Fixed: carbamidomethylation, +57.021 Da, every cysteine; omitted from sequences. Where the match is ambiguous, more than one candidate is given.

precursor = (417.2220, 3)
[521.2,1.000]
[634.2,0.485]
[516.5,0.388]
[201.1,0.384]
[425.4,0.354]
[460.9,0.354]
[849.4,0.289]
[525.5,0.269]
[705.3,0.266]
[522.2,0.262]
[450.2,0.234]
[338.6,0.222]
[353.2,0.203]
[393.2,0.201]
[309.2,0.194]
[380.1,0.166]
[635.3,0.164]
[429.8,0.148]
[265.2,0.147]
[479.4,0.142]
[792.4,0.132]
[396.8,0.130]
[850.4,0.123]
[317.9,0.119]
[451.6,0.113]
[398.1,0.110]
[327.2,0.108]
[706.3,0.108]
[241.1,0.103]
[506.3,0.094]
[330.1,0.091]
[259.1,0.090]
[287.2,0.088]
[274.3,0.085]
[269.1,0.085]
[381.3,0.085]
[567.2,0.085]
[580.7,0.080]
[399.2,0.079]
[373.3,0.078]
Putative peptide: AEEAGSAIAFRK (99%)
PTMs: none; Formula: C54H88N16O18; Theoretical neutral mass: 1248.6463 Da; Precursor mass error: -1.7 ppm; Protein match: Arginine-binding extracellular protein ArtP (artP, P54535); Protein positions: 211-222
Peak assignments:
b2	201.1
b3	330.1
y6++	353.2
a4	373.3
y7++	396.8
y8++	425.4
y3	450.2
y9++	460.9
y4	521.2
y4 isotope	522.2
y10++	525.5
y11-H2O++	580.7
y5	634.2
y5 isotope	635.3
y6	705.3
y6 isotope	706.3
y7	792.4
y8	849.4
y8 isotope	850.4

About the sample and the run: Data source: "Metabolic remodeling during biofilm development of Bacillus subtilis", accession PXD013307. The sample originates from Bacillus subtilis subsp. subtilis NCIB 3610 = ATCC 6051 = DSM 10. Proteins were digested with trypsin. Fragmentation: HCD. Fragment masses are of low resolution, good to about 0.5 m/z.